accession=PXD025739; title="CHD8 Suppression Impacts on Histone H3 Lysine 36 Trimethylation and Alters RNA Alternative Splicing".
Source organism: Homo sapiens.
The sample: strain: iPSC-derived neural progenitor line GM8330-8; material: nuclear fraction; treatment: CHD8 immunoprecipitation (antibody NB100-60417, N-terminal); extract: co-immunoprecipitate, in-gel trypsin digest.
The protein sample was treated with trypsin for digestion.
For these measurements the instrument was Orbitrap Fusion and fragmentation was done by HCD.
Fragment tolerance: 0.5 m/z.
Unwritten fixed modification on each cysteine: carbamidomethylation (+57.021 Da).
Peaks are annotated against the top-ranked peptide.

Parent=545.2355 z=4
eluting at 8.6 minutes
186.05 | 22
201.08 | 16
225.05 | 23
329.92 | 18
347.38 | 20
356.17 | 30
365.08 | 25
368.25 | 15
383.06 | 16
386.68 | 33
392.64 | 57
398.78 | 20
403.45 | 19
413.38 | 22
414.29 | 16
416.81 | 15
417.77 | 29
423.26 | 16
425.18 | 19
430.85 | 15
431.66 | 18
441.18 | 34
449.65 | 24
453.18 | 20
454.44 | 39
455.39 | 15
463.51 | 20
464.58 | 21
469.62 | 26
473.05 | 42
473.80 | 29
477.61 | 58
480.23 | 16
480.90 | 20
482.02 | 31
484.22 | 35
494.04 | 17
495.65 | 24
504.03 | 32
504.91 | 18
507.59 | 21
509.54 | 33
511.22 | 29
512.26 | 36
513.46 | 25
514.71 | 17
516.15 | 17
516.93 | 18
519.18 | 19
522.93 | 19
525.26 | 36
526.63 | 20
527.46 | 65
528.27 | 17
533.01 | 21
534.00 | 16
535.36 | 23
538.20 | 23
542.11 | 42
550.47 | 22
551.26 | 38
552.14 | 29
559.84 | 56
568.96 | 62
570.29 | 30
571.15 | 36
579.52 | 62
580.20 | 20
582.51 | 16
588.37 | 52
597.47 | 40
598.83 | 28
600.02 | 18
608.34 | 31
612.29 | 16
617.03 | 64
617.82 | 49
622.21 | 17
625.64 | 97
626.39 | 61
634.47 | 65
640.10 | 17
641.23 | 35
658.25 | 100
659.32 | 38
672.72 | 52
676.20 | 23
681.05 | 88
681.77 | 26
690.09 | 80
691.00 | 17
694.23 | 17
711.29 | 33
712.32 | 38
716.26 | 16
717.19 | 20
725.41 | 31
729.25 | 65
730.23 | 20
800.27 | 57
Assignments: [(484.22, "y4"), (571.15, "y5"), (658.25, "y6"), (729.25, "y7"), (800.27, "y8"), (511.22, "b5"), (525.26, "b10 2+"), (568.96, "b11 2+"), (597.47, "b12 2+"), (625.64, "b13 2+"), (690.09, "b14 2+"), (725.41, "b15 2+"), (659.32, "y6 isotope")]
Best match: QSGTHHAENSSGGQAASSHEQA
Confidence: firm, 99%
Mods: none
Calculated monoisotopic mass: 2176.9118 Da
Bond coverage: 10 of 21
Protein match: Filaggrin (FLG, P20930)
Protein's organism: Homo sapiens
Cleavage: one end was not made by the enzyme
Residues the ladder does not order: Q1-H5, H6-S10, H19-A22